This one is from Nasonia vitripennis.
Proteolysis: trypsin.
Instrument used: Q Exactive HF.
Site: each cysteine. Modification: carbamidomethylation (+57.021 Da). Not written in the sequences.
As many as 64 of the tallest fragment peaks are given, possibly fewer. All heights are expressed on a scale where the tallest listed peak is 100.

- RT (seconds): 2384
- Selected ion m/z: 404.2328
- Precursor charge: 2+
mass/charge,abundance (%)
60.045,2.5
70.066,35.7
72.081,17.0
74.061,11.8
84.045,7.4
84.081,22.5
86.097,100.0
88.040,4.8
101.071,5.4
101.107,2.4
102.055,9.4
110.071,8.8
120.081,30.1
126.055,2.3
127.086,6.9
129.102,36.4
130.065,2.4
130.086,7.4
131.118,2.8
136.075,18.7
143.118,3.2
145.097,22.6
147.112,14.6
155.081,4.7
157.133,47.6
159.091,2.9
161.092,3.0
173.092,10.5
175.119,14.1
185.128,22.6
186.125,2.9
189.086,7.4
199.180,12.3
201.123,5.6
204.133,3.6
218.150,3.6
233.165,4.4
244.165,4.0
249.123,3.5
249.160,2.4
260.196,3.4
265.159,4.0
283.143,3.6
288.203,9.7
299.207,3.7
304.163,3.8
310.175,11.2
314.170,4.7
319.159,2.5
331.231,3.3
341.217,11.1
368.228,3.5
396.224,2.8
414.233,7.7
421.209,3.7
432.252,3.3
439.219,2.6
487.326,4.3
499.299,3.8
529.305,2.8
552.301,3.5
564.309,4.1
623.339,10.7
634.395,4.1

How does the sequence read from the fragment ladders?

A precursor at m/z 404.2328 with charge 2+ means a neutral mass of 806.451 Da.

From a start of water plus a proton (19.018), the y ions read from the C-terminal end:
y1 147.112: +128.094 = K
y2 310.175: +163.063 = Y
y3 439.219: +129.044 = E
y4 552.301: +113.082 = L/I
y5 623.339: +71.038 = A
Subtracting the last y ion from MH+: 184.12 = possibly A + L/I

Sequence with mass gaps: [184.12]ALEYK. Any L could be I.

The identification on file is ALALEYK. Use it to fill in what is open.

184.12 Da is AL, whose residues add up to 184.121.
The peptide's calculated mass is 806.454 Da.

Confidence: 99%
Peak annotations:
- 147.11: y(1)
- 310.18: y(2)
- 439.22: y(3)
- 552.30: y(4)
- 623.34: y(5)
- 185.13: b(2)
- 129.10: y(1)-H2O
- 130.09: y(1)-NH3
- 421.21: y(3)-H2O
- 157.13: a(2)
- 314.17: internal ALE
- 84.05: Imm-E-H2O
- 84.08: Imm-K-NH3
- 86.10: Imm-L/I
- 101.11: Imm-K
- 102.06: Imm-E
- 136.08: Imm-Y